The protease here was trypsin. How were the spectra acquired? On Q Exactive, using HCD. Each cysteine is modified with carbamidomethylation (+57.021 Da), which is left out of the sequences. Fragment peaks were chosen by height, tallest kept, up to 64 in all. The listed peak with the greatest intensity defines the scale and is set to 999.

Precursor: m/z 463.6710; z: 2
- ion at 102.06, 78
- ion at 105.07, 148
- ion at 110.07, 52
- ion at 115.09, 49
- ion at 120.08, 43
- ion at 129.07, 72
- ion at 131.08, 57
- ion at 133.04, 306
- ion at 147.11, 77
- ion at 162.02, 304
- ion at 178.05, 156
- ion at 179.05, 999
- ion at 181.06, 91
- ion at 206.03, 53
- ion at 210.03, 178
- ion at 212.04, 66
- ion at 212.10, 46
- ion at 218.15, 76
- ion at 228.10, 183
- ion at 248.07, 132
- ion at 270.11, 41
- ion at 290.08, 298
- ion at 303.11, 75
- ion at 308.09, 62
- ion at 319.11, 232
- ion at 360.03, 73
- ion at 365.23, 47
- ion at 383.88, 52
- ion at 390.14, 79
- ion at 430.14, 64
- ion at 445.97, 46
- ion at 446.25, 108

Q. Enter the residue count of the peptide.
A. Its length is 9 residues.

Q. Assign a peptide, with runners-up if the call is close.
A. SCAAAGTEC
Chance of being right: 0.99

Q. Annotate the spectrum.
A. 179.05 -> y1 | 308.09 -> y2 | 248.07 -> b2 | 319.11 -> b3 | 390.14 -> b4 | 290.08 -> y2-H2O | 129.07 -> internal AG | 303.11 -> internal CAA | 102.06 -> immonium E | 133.04 -> immonium C(cam)

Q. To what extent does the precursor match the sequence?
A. Theoretical m/z = 463.6708, thus error = +0.5 ppm.

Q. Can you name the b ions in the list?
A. b2, b3 and b4.

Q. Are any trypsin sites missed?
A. None present.